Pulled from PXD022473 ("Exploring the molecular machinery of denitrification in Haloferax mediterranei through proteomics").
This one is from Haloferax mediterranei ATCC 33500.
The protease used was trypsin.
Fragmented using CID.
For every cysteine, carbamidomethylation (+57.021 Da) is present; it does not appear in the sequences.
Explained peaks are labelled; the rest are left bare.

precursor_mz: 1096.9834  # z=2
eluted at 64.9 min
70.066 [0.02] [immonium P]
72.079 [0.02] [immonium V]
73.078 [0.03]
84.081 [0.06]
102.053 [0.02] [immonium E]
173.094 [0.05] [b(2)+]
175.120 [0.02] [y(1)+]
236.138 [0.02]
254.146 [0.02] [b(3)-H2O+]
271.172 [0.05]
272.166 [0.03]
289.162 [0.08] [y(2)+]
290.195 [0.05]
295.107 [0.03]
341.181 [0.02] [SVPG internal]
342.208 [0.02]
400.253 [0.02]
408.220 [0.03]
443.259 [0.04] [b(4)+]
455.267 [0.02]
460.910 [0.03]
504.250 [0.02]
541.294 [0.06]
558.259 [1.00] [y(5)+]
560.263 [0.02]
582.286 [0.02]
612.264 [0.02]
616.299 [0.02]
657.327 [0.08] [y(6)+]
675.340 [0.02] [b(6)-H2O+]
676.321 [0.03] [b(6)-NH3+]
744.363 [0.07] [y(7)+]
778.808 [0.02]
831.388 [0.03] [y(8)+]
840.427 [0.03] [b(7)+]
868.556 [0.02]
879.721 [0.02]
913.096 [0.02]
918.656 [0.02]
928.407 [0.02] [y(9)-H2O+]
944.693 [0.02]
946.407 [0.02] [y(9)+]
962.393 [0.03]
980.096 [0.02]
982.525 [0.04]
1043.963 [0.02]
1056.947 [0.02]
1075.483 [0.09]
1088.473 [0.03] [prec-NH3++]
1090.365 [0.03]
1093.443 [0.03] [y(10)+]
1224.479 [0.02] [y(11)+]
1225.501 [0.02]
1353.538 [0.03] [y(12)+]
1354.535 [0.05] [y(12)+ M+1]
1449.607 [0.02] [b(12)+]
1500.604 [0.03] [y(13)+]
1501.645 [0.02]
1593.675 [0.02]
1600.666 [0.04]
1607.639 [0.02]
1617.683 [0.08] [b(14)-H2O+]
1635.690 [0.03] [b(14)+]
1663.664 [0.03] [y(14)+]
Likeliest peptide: TAVK(+43.01)SYFEMM(+15.99)DSSVPGDNR
Match probability: 75%
Could also be: TAVK(+43.01)SYFEM(+15.99)MDSSVPGDNR, probability 10%
The doubt is over which residue is modified.